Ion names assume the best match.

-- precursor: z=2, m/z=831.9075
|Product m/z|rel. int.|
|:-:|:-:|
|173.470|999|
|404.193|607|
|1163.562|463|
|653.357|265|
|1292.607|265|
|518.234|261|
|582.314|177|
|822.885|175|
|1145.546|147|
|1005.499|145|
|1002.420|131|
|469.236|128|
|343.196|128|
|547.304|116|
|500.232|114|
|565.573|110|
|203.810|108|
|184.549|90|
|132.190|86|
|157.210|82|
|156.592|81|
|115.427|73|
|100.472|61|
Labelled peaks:
- y5, 547.304
- y9, 1005.499
- y11, 1163.562
- y12, 1292.607
- b5, 500.232
- y11-H2O, 1145.546
- prec-H2O++, 822.885
Candidate sequences:
#1 AGELEGTEDTITVEAK 90%
Elemental formula: C69H115N17O30; Mass error: +0.5 ppm; Explained intensity: 30%; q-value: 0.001; Protein: Cell division control protein Cdc5 (cdc5, B6JXU5); Protein positions: 370-385; Taxon: Schizosaccharomyces japonicus

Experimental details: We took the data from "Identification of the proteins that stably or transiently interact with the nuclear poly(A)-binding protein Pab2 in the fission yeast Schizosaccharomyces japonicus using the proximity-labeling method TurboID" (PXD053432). Organism(s): Schizosaccharomyces japonicus. The sample: material: vegetative cells; genotype: Pab2-TurboID fusion; treatment: bait: Pab2-TurboID proximity labeling; extract: streptavidin enrichment of biotinylated proteins. Peptides were generated by digestion with trypsin. Acquired on Orbitrap Fusion with HCD.